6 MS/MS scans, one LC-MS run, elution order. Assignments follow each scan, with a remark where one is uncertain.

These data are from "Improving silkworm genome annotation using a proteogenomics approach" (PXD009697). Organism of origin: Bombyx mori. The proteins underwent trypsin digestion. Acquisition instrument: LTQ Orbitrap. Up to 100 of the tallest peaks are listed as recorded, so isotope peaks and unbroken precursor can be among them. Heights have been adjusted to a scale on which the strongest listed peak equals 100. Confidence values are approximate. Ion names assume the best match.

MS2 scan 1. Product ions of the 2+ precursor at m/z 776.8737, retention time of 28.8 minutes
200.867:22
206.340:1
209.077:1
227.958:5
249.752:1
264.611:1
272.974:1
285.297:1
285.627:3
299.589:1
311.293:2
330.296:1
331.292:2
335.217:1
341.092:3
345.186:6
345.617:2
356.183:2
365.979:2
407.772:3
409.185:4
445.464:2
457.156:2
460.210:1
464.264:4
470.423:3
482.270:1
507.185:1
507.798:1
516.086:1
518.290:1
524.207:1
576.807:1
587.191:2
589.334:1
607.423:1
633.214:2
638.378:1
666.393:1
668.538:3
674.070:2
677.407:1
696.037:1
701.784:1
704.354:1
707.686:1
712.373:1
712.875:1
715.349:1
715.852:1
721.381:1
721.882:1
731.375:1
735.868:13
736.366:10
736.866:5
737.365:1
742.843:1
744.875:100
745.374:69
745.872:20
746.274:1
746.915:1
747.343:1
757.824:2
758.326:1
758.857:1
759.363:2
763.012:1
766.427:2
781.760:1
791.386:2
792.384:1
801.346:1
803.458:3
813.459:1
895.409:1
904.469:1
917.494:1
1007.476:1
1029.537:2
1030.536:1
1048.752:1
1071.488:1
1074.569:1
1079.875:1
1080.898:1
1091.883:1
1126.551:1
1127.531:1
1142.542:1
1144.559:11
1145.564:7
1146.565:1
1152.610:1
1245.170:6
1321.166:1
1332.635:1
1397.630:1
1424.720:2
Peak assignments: {"335.217": "b3-18", "345.186": "y3-64", "409.185": "y3", "460.210": "y4-64", "464.264": "b4-18", "482.270": "b4", "507.185": "y4-17", "524.207": "y4", "666.393": "b6", "744.875": "p-64(2+)", "745.374": "p-64(2+) isotope", "745.872": "p-64(2+) 2nd isotope", "813.459": "b7", "1007.476": "y9-64", "1029.537": "b9", "1030.536": "b9 isotope", "1071.488": "y9", "1126.551": "b10-18", "1127.531": "b10-17", "1144.559": "b10", "1145.564": "b10 isotope", "1146.565": "b10 2nd isotope", "1332.635": "y12-64"}
Rank 1: RPVQ(deam)ALFSQ(deam)DSM(ox)R
Estimated probability: 0.55
Observed mass: 1551.733 Da

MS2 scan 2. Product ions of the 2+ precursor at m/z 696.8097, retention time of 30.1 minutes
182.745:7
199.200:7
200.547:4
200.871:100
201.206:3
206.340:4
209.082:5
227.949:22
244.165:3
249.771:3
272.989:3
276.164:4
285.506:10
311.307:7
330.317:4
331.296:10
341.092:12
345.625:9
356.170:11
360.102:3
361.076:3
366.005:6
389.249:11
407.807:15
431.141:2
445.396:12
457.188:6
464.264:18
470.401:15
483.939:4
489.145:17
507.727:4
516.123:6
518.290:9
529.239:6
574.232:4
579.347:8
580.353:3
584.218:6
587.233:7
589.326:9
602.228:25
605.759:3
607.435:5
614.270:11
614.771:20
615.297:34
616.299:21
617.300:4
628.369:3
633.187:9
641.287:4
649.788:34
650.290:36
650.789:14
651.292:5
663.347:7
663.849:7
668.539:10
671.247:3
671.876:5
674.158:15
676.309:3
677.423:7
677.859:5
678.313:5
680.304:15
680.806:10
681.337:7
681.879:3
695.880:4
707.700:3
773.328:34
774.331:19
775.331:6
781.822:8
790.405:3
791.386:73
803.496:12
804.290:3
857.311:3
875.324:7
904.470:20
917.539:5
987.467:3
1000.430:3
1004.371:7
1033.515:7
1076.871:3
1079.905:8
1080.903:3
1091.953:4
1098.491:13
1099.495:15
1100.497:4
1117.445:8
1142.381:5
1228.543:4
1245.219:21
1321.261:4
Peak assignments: {"276.164": "y2", "360.102": "b3", "389.249": "y3", "489.145": "b4", "518.290": "y4", "574.232": "a5", "584.218": "b5-18", "589.326": "y5", "602.228": "b5", "671.247": "b6-18", "791.386": "y7", "804.290": "b7", "857.311": "b8-18", "875.324": "b8", "904.470": "y8", "1004.371": "b9", "1033.515": "y9", "1117.445": "b10"}
Rank 1: DDEQ(deam)ISN(deam)AEITR
Estimated probability: 0.99
Error: -0.3 ppm; Observed mass: 1391.605 Da

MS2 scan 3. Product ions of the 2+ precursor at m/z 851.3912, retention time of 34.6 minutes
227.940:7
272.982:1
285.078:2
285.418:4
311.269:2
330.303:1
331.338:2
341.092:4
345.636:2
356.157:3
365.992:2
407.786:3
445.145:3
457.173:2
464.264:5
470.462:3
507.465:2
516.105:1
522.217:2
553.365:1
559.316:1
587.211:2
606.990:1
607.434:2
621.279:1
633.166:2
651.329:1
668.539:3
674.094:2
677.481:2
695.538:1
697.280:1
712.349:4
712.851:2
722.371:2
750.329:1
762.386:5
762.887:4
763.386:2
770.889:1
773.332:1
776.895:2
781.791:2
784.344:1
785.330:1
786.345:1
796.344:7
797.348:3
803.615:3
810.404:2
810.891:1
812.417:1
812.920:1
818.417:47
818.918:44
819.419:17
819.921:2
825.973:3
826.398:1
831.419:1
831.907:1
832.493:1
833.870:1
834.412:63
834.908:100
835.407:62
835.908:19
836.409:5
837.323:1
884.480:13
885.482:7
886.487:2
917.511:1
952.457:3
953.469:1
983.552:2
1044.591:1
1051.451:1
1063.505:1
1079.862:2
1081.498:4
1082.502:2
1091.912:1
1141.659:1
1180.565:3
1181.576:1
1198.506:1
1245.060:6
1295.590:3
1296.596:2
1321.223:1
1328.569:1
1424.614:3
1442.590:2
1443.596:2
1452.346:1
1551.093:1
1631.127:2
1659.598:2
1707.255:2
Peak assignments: {"522.217": "b4", "621.279": "b5", "651.329": "y5", "712.349": "y12(2+)", "712.851": "y12(2+) isotope", "722.371": "y6", "750.329": "b6", "952.457": "y8", "1051.451": "b9", "1081.498": "y9", "1082.502": "y9 isotope", "1180.565": "y10", "1181.576": "y10 isotope", "1198.506": "b10", "1295.590": "y11", "1296.596": "y11 isotope", "1442.590": "b12", "1443.596": "b12 isotope"}
Rank 1: YDKDVETQ(deam)AFEN(deam)LK
Estimated probability: 0.85
Error: -6.0 ppm; Source protein: Lysosomal thiol reductase IP30 (692888, A0A8R2G8H0); Observed mass: 1700.768 Da

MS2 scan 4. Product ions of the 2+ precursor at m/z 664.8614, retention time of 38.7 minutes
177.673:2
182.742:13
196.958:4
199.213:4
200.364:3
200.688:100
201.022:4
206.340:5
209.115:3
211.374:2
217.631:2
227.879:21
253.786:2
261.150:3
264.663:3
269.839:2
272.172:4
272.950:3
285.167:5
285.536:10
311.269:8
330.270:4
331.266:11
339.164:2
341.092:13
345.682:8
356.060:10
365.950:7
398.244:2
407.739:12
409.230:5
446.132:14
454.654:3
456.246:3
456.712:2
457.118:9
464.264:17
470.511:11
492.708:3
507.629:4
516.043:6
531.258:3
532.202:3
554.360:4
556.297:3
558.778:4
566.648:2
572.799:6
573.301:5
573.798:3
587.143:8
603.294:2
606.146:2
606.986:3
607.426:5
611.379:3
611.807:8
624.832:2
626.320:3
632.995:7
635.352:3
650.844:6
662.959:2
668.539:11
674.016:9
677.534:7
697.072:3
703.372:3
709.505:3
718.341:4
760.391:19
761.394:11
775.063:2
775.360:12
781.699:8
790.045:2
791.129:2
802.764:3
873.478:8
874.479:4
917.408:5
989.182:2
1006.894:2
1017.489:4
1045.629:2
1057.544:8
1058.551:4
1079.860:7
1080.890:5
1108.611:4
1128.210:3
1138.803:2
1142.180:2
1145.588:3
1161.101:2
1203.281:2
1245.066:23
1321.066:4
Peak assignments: {"272.172": "y2", "409.230": "y3", "456.246": "b5", "556.297": "y4", "572.799": "y10(2+)", "573.301": "y10(2+) isotope", "573.798": "y10(2+) 2nd isotope", "703.372": "y5", "760.391": "y6", "761.394": "y6 isotope", "873.478": "y7", "874.479": "y7 isotope", "1057.544": "b10", "1058.551": "b10 isotope"}
Rank 1: AIAAEIGFFHPR
Estimated probability: 0.80
Observed mass: 1327.708 Da

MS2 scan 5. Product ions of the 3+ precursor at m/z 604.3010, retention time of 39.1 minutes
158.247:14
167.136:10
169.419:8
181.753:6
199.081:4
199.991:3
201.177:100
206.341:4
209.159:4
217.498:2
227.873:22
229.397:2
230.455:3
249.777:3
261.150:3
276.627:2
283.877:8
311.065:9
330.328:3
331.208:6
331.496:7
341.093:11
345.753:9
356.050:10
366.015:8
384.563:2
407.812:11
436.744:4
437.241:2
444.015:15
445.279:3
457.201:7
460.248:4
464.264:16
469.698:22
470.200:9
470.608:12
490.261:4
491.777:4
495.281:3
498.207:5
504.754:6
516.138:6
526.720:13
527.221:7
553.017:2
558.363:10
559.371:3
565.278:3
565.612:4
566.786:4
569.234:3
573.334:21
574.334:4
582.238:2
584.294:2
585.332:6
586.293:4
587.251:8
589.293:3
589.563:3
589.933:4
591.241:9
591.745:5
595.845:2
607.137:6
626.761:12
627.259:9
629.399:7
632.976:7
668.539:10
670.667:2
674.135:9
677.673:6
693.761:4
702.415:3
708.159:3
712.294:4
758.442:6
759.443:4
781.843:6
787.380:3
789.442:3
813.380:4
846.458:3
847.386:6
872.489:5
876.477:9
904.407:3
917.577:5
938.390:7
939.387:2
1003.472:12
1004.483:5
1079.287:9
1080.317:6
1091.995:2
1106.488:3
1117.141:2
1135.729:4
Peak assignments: none
Rank 1: unassigned
Observed mass: 1809.881 Da

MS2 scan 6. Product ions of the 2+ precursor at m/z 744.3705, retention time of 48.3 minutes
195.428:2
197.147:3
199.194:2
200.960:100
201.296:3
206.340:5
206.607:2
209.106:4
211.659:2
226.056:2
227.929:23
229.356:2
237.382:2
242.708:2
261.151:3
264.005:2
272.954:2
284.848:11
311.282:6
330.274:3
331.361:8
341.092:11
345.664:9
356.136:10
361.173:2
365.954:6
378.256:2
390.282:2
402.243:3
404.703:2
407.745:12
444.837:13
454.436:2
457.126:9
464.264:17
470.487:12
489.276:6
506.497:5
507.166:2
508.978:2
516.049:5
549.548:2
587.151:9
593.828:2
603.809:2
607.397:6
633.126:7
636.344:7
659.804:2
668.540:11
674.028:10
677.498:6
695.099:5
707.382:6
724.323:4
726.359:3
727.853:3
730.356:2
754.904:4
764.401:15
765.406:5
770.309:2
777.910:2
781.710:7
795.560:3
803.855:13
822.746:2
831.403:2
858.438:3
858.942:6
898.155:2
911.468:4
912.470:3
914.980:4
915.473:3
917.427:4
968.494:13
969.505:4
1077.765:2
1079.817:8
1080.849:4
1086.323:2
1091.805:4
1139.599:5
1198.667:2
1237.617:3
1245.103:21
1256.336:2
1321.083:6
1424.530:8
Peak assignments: {"402.243": "y4", "489.276": "y5", "636.344": "y6", "707.382": "y7", "724.323": "b7", "764.401": "y8", "765.406": "y8 isotope", "911.468": "y9", "912.470": "y9 isotope", "968.494": "y10", "969.505": "y10 isotope"}
Rank 1: GLSDFGFGAFSGLGR
Estimated probability: 0.90
Error: +4.0 ppm; Observed mass: 1486.726 Da